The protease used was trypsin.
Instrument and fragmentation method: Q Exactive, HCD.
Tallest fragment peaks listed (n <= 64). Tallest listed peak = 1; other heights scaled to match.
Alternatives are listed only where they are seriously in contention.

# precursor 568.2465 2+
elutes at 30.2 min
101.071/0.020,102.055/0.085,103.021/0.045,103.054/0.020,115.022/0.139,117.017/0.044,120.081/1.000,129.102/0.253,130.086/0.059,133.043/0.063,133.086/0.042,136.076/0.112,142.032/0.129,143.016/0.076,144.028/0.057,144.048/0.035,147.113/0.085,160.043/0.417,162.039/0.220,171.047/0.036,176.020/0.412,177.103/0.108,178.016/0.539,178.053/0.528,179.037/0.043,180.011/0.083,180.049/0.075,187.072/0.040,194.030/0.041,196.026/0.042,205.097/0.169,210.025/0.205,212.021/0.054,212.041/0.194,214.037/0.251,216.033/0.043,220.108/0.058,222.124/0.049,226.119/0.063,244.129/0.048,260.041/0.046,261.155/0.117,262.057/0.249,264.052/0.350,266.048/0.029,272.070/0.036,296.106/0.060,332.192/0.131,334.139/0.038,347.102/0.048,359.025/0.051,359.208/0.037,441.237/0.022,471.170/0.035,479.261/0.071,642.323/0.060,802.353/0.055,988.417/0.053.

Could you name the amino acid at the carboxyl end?
K, that is, lysine.

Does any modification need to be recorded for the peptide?
Yes: carbamidomethylation on C4.

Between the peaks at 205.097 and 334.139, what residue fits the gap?
Difference 129.042, in line with glutamate (E) (residue mass 129.043).

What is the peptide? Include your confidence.
FGEC[Carbamidomethyl]YFANK
Assignment confidence: 99%

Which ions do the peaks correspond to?
immonium E: 102.06
immonium F: 120.08
y1-H2O: 129.10
y1-NH3: 130.09
immonium C(cam): 133.04
immonium Y: 136.08
y1: 147.11
a2: 177.10
b2: 205.10
y2-NH3: 244.13
y2: 261.16
y3: 332.19
b3: 334.14
internal GEC[Carbamidomethyl]: 347.10
internal C[Carbamidomethyl]YF: 471.17
y4: 479.26
y5: 642.32
y6: 802.35
y8: 988.42

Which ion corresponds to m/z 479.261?
The annotation at m/z 479.261 is y4, which stands for the last 4 residues (FANK), charge 1+.